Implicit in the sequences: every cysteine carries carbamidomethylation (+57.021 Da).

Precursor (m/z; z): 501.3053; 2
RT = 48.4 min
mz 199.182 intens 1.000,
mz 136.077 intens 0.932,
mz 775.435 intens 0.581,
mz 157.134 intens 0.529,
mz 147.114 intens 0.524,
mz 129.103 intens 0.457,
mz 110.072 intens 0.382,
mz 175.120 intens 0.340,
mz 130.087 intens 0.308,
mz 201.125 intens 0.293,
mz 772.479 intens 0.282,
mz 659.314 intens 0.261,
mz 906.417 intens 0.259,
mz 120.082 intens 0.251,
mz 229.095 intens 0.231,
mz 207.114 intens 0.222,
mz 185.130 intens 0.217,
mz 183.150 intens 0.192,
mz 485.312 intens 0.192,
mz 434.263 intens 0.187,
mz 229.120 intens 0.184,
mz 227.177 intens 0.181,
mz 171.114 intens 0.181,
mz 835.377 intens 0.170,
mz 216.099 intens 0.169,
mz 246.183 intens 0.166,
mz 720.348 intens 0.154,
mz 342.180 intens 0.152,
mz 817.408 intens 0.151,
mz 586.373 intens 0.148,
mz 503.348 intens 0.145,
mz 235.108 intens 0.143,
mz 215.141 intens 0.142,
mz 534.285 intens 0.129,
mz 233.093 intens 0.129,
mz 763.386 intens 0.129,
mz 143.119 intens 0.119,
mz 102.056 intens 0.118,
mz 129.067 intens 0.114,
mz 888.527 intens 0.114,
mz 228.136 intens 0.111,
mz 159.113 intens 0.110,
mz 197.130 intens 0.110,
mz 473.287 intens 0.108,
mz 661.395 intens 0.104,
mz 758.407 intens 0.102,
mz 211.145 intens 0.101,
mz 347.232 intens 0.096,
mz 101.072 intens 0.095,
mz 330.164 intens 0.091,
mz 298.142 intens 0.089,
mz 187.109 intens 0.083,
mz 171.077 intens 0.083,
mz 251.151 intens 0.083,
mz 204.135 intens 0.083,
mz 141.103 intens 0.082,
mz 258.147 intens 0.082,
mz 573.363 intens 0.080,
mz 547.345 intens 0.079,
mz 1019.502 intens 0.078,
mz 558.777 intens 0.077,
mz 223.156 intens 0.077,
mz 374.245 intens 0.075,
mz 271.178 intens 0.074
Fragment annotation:
- y1 +K, 147.114
- y2 +V, 246.183
- y3 +T, 347.232
- y4 +S, 434.263
- y5 +L, 547.345
- y6 +N, 661.395
- y7 +N, 775.435
- y8 +I, 888.527
- b2 +LI, 227.177
- y1-H2O, 129.103
- y1-NH3, 130.087
- y7-NH3, 758.407
- a2, 199.182
- INN internal, 342.180
Peptide candidates:
  LINNLSTVK - 99%
Calculated monoisotopic mass: 1000.5917 Da
Precursor error: +4.3 ppm
Explained intensity: 32%
Backbone bonds with an ion: 8 of 8
Source protein: Aconitate hydratase, mitochondrial (ACO2, A0A1D8PT27)
Position in protein: 40-48
Residues the ladder does not order: none

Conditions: Sample species: Candida albicans. Experimental condition: material: isolated mitochondria; extract: FASP trypsin digest. The proteins underwent trypsin digestion. Fragmentation was carried out by HCD, with LTQ Orbitrap Elite as the instrument.